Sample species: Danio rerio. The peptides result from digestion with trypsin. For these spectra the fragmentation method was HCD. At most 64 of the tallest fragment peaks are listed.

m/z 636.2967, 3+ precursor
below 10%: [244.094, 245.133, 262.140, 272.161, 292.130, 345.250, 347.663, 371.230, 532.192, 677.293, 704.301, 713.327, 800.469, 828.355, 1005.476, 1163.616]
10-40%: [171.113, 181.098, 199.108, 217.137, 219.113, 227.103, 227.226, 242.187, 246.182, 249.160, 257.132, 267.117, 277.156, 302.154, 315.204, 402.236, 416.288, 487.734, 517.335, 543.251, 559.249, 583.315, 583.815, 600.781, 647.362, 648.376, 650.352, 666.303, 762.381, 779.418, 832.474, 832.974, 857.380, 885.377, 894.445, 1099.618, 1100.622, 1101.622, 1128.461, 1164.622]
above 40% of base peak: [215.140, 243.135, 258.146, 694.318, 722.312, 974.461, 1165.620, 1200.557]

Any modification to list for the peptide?
No, none to report.

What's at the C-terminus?
Lysine, K.

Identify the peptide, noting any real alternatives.
ERGESYYQDMMTAVVK - near certain

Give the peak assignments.
722.312	b6
694.318	a6
885.377	b7
894.445	y8
857.380	a7
559.249	b5
648.376	y6
517.335	y5
1128.461	b9
779.418	y7
246.182	y2
416.288	y4
666.303	y11-NH3^2
1005.476	y9-NH3
704.301	b6-H2O
371.230	TAVV internal
345.250	y3
272.161	TAV internal
Another precursor seems to contribute: LGMLYMPEPDTHYVDK, charge 3, m/z 636.97; its peaks: b2 171.113, y2 262.140, b3 302.154, y6 762.381, y8 974.461, y10 1200.557